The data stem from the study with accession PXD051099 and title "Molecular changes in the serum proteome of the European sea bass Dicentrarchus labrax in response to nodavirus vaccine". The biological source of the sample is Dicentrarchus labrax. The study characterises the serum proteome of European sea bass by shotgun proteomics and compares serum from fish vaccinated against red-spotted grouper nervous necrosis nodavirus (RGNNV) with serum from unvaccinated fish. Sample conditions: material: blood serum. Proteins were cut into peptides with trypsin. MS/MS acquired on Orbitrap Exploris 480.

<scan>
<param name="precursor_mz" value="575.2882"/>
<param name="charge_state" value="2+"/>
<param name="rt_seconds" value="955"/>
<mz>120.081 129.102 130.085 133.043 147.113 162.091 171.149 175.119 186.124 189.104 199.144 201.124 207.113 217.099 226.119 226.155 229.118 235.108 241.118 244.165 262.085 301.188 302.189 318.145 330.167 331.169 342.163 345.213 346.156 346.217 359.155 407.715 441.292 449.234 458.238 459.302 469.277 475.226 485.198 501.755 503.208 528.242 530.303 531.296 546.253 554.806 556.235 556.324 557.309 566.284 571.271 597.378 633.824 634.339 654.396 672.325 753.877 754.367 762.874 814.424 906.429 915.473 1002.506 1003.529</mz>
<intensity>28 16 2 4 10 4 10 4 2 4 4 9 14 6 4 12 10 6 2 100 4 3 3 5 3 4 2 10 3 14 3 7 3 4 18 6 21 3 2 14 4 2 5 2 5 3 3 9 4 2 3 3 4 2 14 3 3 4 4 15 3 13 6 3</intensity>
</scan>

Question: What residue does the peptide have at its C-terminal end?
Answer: That is lysine (K).

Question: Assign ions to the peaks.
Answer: y1 +K (147.11) | y2 +P (244.17) | y4 +PQ (469.28) | y5 +K (597.38) | y6 +G (654.40) | y7 +C(+57.02) (814.42) | y7(2+) (407.72) | y8 +T (915.47) | y8(2+) (458.24) | y9 +S (1002.51) | y9(2+) (501.76) | b2 +FS (235.11) | y1-H2O (129.10) | y1-NH3 (130.09) | y2-H2O (226.16) | y8-H2O(2+) (449.23) | b2-H2O (217.10) | b3-H2O (318.15) | a2 (207.11) | p-H2O(2+) (566.28) | internal GK (186.12) | internal PQ (226.12) | internal TC(+57.02) (262.09) | internal C(+57.02)GK (346.16) | imm. F (120.08) | imm. C(cam) (133.04)

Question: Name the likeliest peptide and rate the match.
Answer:
- FSTC(+57.02)GKPQPK	confident

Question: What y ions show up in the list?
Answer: y1, y2, y4, y5, y6, y7, y8 and y9.

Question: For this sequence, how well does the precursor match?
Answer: Theoretical m/z 575.2897; mass error -2.6 ppm.

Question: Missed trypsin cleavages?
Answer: The peptide contains none.

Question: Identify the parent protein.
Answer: trypsin (A0A8C4NXA2), residues 319 to 328; the same sequence is also encoded elsewhere (other genes: 1).